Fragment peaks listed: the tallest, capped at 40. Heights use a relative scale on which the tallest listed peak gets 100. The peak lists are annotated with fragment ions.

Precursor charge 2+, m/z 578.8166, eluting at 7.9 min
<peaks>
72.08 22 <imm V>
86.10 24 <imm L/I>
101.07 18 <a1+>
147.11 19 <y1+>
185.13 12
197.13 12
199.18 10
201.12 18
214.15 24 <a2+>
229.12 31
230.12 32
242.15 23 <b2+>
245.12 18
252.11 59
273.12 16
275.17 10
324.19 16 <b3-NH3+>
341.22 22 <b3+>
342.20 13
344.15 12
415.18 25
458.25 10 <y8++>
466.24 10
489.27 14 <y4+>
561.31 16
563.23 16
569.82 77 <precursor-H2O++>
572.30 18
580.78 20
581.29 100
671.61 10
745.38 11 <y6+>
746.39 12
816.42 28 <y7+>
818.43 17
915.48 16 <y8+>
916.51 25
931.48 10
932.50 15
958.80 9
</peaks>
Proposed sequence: QLVAQQNDIK
Confidence: 0.99
Modified residues: none
Monoisotopic mass: 1155.6248 Da
Mass error: -5.3 ppm
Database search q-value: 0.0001
Protein match: Outer membrane chaperone Skp (OmpH) (MEALZ_3125, G4T348)
Measured neutral mass: 1155.619 Da
Order taken from the database: Q1-L2, N7-I9

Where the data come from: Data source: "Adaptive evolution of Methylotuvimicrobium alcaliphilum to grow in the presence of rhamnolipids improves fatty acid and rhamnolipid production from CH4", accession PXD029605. The sample derives from Methylotuvimicrobium alcaliphilum 20Z. The sample: material: cells; medium: Pi medium with methane. Digestion was done with trypsin. The mass spectrometer was 6550 iFunnel Q-TOF LC/MS.